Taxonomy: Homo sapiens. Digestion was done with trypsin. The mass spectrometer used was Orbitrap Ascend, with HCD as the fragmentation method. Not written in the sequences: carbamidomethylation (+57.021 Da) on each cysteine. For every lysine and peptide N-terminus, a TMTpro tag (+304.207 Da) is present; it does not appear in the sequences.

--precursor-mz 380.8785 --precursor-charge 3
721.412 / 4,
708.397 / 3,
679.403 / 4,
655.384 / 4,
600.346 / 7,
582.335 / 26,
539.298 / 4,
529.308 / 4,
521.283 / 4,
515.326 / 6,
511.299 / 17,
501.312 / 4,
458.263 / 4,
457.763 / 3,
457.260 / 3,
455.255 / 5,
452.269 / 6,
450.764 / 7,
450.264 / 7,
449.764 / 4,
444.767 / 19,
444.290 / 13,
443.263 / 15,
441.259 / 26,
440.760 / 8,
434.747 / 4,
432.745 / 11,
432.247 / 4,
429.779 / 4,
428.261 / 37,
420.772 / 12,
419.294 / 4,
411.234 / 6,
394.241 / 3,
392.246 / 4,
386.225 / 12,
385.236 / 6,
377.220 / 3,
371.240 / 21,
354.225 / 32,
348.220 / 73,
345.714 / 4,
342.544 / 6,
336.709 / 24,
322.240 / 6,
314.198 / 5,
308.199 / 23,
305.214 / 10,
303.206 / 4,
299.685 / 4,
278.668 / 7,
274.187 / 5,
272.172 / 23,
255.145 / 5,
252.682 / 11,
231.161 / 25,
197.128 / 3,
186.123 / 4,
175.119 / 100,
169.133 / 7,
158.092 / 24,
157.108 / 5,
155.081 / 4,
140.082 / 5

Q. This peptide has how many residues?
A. A total of 7 residues.

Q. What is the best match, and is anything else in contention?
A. RAT[+79.9663]GPVR
Conf.: 99%

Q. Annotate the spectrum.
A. y1 at 175.119, y2 at 274.187, y3 at 371.240, y3++ at 186.123, y4 at 428.261, b1++ at 231.161, y1-H2O at 157.108, y1-NH3 at 158.092, y4-NH3 at 411.234, y5-H3PO4 at 511.299, y6-H3PO4 at 582.335, b2-NH3 at 515.326, b3-H3PO4++ at 308.199, b4-H3PO4++ at 336.709, b5-H3PO4++ at 385.236, p-H3PO4+++ at 348.220, int(GP) at 155.081, int(PV-CO) at 169.133, int(PV) at 197.128, cleaved tag at 305.214

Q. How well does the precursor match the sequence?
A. Error in ppm: 0.0 (calculated m/z 380.8785).

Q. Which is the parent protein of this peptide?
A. Kinesin-like protein KIF13B (KIF13B, Q9NQT8), residues 1769 to 1775.

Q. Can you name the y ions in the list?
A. y1, y2, y3 and y4.